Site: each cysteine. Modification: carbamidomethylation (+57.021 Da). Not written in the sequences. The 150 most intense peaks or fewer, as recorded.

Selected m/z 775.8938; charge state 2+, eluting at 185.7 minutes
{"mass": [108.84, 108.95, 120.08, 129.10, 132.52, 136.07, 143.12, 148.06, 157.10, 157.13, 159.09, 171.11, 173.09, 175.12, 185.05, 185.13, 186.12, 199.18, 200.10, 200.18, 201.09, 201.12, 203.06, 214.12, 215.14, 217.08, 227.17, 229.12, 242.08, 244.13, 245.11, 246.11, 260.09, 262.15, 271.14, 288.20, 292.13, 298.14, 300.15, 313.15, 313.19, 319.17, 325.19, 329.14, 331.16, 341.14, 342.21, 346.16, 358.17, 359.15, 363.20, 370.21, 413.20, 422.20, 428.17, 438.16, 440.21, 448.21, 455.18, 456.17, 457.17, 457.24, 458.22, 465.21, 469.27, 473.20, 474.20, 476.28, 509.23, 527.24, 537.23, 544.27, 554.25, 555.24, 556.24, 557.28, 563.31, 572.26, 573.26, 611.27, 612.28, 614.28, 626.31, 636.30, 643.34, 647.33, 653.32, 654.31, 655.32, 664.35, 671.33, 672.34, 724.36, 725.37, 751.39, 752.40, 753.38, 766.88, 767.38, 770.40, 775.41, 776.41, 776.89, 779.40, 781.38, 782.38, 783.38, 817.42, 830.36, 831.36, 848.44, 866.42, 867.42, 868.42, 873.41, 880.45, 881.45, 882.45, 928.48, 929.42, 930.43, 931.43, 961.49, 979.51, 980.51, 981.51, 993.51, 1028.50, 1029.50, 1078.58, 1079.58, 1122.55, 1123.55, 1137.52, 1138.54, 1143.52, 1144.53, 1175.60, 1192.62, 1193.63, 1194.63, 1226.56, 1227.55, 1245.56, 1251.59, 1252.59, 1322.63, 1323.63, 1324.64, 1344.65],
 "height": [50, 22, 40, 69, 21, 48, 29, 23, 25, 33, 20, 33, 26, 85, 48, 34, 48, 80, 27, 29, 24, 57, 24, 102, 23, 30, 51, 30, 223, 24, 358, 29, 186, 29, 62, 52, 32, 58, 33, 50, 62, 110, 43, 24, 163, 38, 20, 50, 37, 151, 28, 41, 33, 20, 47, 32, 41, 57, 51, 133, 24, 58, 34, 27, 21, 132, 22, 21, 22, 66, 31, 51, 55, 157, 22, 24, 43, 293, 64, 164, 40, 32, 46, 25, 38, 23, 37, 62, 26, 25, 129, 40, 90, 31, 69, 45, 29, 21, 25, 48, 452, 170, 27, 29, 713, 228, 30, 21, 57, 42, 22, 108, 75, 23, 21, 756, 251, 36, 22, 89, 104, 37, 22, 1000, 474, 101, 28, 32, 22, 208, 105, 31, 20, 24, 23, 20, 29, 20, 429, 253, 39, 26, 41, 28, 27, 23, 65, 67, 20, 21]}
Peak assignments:
* 175.12 = y1
* 262.15 = y2
* 319.17 = y3
* 448.21 = y4
* 611.27 = y5
* 724.36 = y6
* 781.38 = y7
* 880.45 = y8
* 979.51 = y9
* 1078.58 = y10
* 1192.62 = y11
* 203.06 = b2
* 260.09 = b3
* 359.15 = b4
* 473.20 = b5
* 572.26 = b6
* 671.33 = b7
* 770.40 = b8
* 1175.60 = y11-NH3
* 185.05 = b2-H2O
* 242.08 = b3-H2O
* 341.14 = b4-H2O
* 455.18 = b5-H2O
* 456.17 = b5-NH3
* 554.25 = b6-H2O
* 555.24 = b6-NH3
* 653.32 = b7-H2O
* 654.31 = b7-NH3
* 753.38 = b8-NH3
* 331.16 = a4
* 544.27 = a6
* 643.34 = a7
* 766.88 = parent-H2O^2
* 767.38 = parent-NH3^2
* 129.10 = int(GV-CO)
* 143.12 = int(GL-CO)
* 157.10 = int(GV)
* 171.11 = int(GL)
* 186.12 = int(VN-CO)
* 214.12 = int(VN)
* 244.13 = int(SGV)
* 271.14 = int(GVN)
* 313.19 = int(VNV)
* 358.17 = int(SGVN)
* 370.21 = int(GVNV)
* 136.07 = imm Y
* 457.17 = b5-NH3+i
* 474.20 = b5+i
* 556.24 = b6-NH3+i
* 573.26 = b6+i
* 612.28 = y5+i
* 672.34 = b7+i
* 782.38 = y7+i
* 783.38 = y7+2i
* 881.45 = y8+i
* 882.45 = y8+2i
* 980.51 = y9+i
* 981.51 = y9+2i
* 1079.58 = y10+i
* 1193.63 = y11+i
* 1194.63 = y11+2i
Best hit: DSGVNVVVGLYEGSR (confidence 99%)
PTMs: none
Precursor mass error: -0.4 ppm
Explained intensity: 66%
Precursor neutral mass: 1549.773 Da

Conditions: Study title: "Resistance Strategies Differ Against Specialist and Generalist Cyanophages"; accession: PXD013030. Sample details: organism: Synechococcus; treatment: cyanophage infection. Cleavage enzyme: trypsin. Spectra were acquired by HCD fragmentation; the instrument was Q Exactive.